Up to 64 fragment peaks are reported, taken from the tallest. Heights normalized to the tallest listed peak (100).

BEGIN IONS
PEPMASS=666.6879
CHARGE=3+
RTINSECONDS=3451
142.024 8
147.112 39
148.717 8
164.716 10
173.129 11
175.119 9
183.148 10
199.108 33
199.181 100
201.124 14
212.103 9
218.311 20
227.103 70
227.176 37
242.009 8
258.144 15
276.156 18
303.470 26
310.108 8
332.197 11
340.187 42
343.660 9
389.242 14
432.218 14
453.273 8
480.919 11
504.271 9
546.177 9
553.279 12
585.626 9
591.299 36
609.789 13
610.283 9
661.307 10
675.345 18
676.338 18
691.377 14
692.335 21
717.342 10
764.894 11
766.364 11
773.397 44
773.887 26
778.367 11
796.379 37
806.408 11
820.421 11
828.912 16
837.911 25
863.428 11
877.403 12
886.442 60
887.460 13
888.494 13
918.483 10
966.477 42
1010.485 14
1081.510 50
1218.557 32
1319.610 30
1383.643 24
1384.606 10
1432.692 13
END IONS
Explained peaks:
m/z 147.112: y1
m/z 276.156: y2
m/z 389.242: y3
m/z 504.271: y4
m/z 796.379: y6
m/z 966.477: y8
m/z 1081.510: y9
m/z 1218.557: y10
m/z 609.789: y10 2+
m/z 1319.610: y11
m/z 1432.692: y12
m/z 773.397: y13 2+
m/z 837.911: y14 2+
m/z 886.442: y15 2+
m/z 591.299: y15 3+
m/z 227.176: b2
m/z 453.273: b4
m/z 258.144: y2-H2O
m/z 778.367: y6-H2O
m/z 764.894: y13-NH3 2+
m/z 828.912: y14-H2O 2+
m/z 199.181: a2
m/z 199.108: internal PE-CO
m/z 227.103: internal PE
m/z 340.187: internal LPE
m/z 691.377: internal PEILTH
Top hit: LLPEILTHDGIEYDLEK
Certainty: 0.99
Mods: none | Molecular formula: C91H144N20O30 | Mass error: +3.1 ppm | Share of listed intensity explained: 64% | Cleavages seen: 13 of 16 | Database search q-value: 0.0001

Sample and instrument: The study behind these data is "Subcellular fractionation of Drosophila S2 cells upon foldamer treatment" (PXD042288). Sample species: Drosophila melanogaster. Sample details: material: cultured cells; medium: Schneider's Drosophila medium; time: 48 h. The protease here was trypsin. Peptides were fragmented with HCD and the spectra were recorded on Q Exactive HF.